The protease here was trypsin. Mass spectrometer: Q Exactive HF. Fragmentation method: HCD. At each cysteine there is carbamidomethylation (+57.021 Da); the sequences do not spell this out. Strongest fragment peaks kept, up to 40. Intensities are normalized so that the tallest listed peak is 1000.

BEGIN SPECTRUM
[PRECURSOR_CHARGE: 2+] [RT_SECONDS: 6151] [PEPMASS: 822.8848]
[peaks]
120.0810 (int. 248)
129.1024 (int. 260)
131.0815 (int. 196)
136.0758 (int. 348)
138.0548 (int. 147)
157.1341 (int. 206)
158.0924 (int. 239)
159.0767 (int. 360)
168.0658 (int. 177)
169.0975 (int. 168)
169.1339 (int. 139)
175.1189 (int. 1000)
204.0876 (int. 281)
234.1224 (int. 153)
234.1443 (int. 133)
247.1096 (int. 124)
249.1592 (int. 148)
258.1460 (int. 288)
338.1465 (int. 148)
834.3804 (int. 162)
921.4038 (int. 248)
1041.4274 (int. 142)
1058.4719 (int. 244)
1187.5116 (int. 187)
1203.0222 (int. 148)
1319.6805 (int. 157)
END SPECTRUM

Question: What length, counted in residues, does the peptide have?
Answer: Number of residues: 14.

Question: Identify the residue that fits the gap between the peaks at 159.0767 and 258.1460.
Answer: For a gap of 99.0693, the match is valine (V), with residue mass 99.0684.

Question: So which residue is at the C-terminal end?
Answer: The residue is arginine (R).

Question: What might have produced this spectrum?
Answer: {"SAVSLEHSSWEQER": 0.99}

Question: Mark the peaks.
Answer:
175.1189: y1
834.3804: y6
921.4038: y7
1058.4719: y8
1187.5116: y9
159.0767: b2
258.1460: b3
158.0924: y1-NH3
1041.4274: y8-NH3
131.0815: a2

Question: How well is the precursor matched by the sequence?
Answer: Expected m/z 822.8843; deviation +0.7 ppm.

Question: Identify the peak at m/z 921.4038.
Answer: The peak at m/z 921.4038 is assigned to y7, which represents the last 7 residues (SSWEQER), charge 1+.

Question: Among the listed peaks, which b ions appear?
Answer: b2 and b3.

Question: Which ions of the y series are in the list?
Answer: y1, y6, y7, y8 and y9.